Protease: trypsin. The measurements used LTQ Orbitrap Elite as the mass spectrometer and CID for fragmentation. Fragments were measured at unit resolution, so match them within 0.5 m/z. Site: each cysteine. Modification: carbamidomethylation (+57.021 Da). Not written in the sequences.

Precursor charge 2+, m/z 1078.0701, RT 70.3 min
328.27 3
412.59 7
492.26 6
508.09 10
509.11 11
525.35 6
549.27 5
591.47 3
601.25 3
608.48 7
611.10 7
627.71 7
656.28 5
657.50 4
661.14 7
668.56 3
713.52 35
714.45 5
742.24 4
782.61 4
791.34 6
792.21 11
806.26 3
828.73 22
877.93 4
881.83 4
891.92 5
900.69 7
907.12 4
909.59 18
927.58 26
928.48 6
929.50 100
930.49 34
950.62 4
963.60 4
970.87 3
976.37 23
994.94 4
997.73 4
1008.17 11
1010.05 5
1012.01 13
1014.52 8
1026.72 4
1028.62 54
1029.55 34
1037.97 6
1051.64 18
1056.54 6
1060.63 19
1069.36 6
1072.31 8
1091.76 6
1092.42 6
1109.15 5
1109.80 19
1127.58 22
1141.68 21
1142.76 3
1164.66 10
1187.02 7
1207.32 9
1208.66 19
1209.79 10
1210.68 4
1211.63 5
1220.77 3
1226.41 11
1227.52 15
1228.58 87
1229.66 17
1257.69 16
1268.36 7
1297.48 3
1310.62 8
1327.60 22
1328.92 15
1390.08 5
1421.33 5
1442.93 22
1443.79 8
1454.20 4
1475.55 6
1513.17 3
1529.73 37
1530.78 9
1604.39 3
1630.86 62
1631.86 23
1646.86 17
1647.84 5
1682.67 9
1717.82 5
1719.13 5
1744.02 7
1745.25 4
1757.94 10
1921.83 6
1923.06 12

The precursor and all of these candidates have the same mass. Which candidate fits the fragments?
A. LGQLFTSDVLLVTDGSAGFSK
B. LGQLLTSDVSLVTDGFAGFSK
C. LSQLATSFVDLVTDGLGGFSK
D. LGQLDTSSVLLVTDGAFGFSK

Choice B (LGQLLTSDVSLVTDGFAGFSK). Count of matched b and y ions: 6 for A, 22 for B, 5 for C and 16 for D.

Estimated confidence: 99%
Peak labels: 492.26 -> y5-NH3; 509.11 -> y5; 525.35 -> b5; 608.48 -> b6-H2O; 656.28 -> y6; 713.52 -> y7 or b7; 828.73 -> b8 or y8; 909.59 -> b9-H2O; 927.58 -> b9; 928.48 -> b9 iso1; 929.50 -> y9; 930.49 -> y9 iso1; 997.73 -> b10-NH3; 1014.52 -> b10; 1028.62 -> y10; 1029.55 -> y10 iso1; 1109.80 -> b11-H2O; 1127.58 -> b11; 1141.68 -> y11; 1142.76 -> y11 iso1; 1208.66 -> b12-H2O; 1211.63 -> y12-NH3; 1228.58 -> y12; 1229.66 -> y12 iso1; 1327.60 -> y13 or b13; 1442.93 -> b14 or y14; 1529.73 -> y15; 1530.78 -> y15 iso1; 1630.86 -> y16; 1631.86 -> y16 iso1; 1646.86 -> b16; 1647.84 -> b16 iso1; 1717.82 -> b17; 1744.02 -> y17; 1757.94 -> b18-NH3